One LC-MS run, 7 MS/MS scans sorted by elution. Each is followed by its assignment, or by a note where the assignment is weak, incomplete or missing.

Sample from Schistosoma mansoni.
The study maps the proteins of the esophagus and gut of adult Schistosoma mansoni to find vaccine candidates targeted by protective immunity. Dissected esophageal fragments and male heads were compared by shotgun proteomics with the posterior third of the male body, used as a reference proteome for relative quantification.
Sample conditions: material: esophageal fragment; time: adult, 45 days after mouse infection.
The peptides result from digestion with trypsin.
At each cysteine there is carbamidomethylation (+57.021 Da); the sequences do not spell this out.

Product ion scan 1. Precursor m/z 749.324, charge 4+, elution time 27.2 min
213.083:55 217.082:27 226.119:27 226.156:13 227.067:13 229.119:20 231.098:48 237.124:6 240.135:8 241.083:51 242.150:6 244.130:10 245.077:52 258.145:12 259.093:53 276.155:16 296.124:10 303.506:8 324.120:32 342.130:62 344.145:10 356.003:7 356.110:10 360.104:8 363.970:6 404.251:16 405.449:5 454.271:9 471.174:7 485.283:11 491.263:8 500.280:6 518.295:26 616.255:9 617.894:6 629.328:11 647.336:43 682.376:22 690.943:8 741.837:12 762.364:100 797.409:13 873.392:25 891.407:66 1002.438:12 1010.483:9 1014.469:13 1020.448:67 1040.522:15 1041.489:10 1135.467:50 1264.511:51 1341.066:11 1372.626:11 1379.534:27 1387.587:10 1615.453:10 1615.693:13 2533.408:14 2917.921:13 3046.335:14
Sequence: ETEESDDKPKVEDLDEDEEDENKEK
Confidence: 90%
Peaks accounted for:
internal ES: 217.082
internal KP: 226.156
internal ED-18: 227.067
internal VE: 229.119
b2: 231.098
internal EE-18: 241.083
internal DK: 244.130
internal ED: 245.077
y2-18: 258.145
internal EE: 259.093
y2: 276.155
b3-18: 342.130
internal VED: 344.145
internal DED: 360.104
y3: 404.251
b4-18: 471.174
y4-18: 500.280
y4: 518.295
y5-18: 629.328
y5: 647.336
internal PKVEDL: 682.376
y6: 762.364
y7-18: 873.392
y7: 891.407
y8-18: 1002.438
y8: 1020.448
y9: 1135.467
y10: 1264.511
y11: 1379.534

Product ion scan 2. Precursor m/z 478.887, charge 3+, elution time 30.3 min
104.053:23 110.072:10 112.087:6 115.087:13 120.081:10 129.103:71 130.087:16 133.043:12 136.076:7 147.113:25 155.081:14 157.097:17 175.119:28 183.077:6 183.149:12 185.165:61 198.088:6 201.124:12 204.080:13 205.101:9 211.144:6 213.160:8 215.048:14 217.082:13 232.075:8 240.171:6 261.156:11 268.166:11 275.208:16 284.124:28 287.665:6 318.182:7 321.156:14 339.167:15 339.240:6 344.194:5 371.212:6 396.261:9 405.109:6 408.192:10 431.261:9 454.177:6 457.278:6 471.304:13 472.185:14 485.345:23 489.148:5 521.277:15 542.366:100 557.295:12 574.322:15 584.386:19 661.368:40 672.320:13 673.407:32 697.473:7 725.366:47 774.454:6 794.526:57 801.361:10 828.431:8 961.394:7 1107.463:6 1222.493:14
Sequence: VIDECEDGWRR
Confidence: 90%
Peaks accounted for:
immonium R-17: 112.087
immonium C(cam): 133.043
y1: 175.119
a2: 185.165
b2: 213.160
y4^2+: 287.665
y4-17: 557.295
y4: 574.322
y5-17: 672.320
y6-17: 801.361
y7-17: 961.394
y8: 1107.463
y9: 1222.493

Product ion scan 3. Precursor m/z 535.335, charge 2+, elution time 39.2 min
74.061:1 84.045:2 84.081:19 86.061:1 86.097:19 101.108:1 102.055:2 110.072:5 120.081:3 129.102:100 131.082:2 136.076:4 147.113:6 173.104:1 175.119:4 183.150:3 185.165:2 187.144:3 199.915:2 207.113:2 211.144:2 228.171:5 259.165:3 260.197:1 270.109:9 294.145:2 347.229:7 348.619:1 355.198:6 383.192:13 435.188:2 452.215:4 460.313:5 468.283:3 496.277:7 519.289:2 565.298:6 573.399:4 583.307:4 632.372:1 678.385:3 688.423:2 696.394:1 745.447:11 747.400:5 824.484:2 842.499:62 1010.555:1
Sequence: VKPGDIISIK
Confidence: 99%
Peaks accounted for:
immonium K-17: 84.081
immonium L/I: 86.097
immonium K: 101.108
y1-18: 129.102
y1: 147.113
b2-17: 211.144
b2: 228.171
y2: 260.197
internal PGD: 270.109
y3: 347.229
internal PGDI: 383.192
y4: 460.313
internal PGDII: 496.277
y5: 573.399
internal PGDIIS: 583.307
y6: 688.423
y7: 745.447
y8-18: 824.484
y8: 842.499

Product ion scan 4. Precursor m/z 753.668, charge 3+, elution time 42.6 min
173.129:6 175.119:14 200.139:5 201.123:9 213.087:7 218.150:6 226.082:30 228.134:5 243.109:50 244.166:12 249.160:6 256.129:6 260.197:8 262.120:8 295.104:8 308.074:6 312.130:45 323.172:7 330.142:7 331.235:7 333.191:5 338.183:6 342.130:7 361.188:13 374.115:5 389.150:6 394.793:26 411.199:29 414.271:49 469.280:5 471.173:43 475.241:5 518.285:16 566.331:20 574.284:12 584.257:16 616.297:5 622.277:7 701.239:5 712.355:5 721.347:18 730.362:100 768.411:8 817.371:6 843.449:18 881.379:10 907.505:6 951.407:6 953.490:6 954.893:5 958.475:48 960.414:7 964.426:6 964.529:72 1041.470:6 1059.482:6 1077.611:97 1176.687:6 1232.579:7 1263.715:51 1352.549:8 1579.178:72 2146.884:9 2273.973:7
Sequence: SIHHM[Oxidation]VCM[Oxidation]CLDIPDEEIK
Confidence: 99%
Peaks accounted for:
a2: 173.129
b2: 201.123
y2: 260.197
b3: 338.183
internal PDE: 342.130
internal CLD: 389.150
internal PDEE: 471.173
b4: 475.241
y4: 518.285
internal PDEEI: 584.257
y10^2+: 616.297
b5: 622.277
y6-18: 712.355
b6: 721.347
y6: 730.362
y7: 843.449
b7: 881.379
y8: 958.475
b11-64: 1352.549

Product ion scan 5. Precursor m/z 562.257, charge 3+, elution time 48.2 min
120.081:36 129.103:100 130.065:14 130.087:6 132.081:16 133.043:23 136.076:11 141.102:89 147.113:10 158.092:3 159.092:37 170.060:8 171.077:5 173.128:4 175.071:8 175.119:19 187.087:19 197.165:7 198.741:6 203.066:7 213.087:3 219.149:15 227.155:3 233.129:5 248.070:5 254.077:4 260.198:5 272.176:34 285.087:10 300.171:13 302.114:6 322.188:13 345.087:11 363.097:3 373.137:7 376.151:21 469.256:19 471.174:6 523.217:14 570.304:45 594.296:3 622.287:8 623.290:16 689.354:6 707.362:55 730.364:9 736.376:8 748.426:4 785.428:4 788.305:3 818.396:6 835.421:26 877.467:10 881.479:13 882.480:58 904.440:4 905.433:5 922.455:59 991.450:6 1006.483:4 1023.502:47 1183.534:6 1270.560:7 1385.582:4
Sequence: LWDSCTSQHTFFR
Confidence: 99%
Peaks accounted for:
immonium F: 120.081
immonium C(cam): 133.043
y1-17: 158.092
immonium W: 159.092
internal DS-28: 175.071
y1: 175.119
internal DS: 203.066
internal SC: 248.070
a2: 272.176
b2: 300.171
internal WD: 302.114
y2: 322.188
internal DSC-18: 345.087
internal DSC: 363.097
y3: 469.256
y4: 570.304
y5-18: 689.354
y5: 707.362
y6-17: 818.396
y6: 835.421
y7-18: 904.440
y7-17: 905.433
y7: 922.455
y8-17: 1006.483
y8: 1023.502
y9: 1183.534
y10: 1270.560
y11: 1385.582

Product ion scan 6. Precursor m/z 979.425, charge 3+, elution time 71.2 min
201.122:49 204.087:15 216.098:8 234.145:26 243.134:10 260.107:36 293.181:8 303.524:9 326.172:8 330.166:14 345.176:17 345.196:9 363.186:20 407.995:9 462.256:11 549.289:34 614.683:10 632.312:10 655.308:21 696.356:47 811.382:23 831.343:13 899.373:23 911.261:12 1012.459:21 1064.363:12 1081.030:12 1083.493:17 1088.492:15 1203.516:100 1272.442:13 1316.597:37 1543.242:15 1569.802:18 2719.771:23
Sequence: SLENSDGSECQWNLLDNYDFSVESK
Confidence: 90%
Peaks accounted for:
b2: 201.122
y2: 234.145
internal LE: 243.134
b3: 330.166
y3-18: 345.176
y3: 363.186
y4: 462.256
y5: 549.289
y6: 696.356
y7: 811.382
y9: 1088.492
y10: 1203.516
y11: 1316.597
Likely also present: MGAISQTNCNFAGSHVGVSIGEDGPSQMALEDMAMFR, charge 4, m/z 979.69; its peaks: b3 260.107, y5 655.308, y7 899.373, y8 1012.459, y9 1083.493

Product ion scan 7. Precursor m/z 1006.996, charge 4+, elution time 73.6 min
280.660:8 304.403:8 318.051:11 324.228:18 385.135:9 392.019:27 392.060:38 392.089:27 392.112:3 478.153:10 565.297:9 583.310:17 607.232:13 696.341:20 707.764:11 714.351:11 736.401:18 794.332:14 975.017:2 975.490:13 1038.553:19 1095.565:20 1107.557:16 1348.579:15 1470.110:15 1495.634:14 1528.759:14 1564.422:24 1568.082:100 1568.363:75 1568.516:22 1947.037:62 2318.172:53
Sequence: DGSPILMSPDGDYFVIQDQGQSLTVVRPTGDEVGIYR
Confidence: 60%
Lower-ranked matches: anything else [40%]
Peaks accounted for:
internal PIL: 324.228
internal PDGD: 385.135
b6-18: 565.297
b6: 583.310
b7-18: 696.341
b7: 714.351
y6: 736.401
y20^2+: 1095.565
b13: 1348.579
b14: 1495.634
y18: 1947.037
y21: 2318.172